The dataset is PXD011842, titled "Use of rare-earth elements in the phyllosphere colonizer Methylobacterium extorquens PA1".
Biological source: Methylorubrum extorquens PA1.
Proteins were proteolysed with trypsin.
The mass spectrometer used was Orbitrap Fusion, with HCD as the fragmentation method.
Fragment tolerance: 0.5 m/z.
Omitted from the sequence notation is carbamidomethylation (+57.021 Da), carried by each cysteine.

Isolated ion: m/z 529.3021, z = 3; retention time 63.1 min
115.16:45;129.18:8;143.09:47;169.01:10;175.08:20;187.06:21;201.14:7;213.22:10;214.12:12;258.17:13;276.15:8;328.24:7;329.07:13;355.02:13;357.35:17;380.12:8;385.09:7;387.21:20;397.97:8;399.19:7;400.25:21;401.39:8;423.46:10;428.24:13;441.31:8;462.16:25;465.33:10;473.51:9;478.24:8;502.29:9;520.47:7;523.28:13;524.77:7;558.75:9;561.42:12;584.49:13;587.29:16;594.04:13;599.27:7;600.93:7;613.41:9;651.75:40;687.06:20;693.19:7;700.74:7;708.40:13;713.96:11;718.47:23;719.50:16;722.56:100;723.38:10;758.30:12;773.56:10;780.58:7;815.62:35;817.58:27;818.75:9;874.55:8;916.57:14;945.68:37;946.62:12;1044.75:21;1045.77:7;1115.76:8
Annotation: 175.08 = y(1) +R | 401.39 = y(3) +LL | 502.29 = y(4) +T | 718.47 = y(6) +SE | 817.58 = y(7) +V | 945.68 = y(8) +K | 473.51 = y(8)²⁺ | 1044.75 = y(9) +V | 1115.76 = y(10) +A | 558.75 = y(10)²⁺ | 594.04 = y(11)²⁺ +A | 651.75 = y(12)²⁺ +D | 687.06 = y(13)²⁺ +A | 722.56 = y(14)²⁺ +A | 758.30 = y(15)²⁺ +A | 143.09 = b(2) +AA | 214.12 = b(3) +A | 400.25 = b(5) +AD | 478.24 = b(11)²⁺ | 613.41 = y(5)-H2O | 584.49 = b(13)-H2O²⁺ | 115.16 = a(2) | 818.75 = y(7)+i | 946.62 = y(8)+i | 1045.77 = y(9)+i
Best candidate: AAAADAAVKVSETLLR
Confidence: very strong
Mods: none
Molecular formula: C68H120N20O23
Error: +0.6 ppm
Explained intensity: 55%
Organism: Methylorubrum extorquens
Measured neutral mass: 1584.884 Da
Order not fixed by the main ion series: none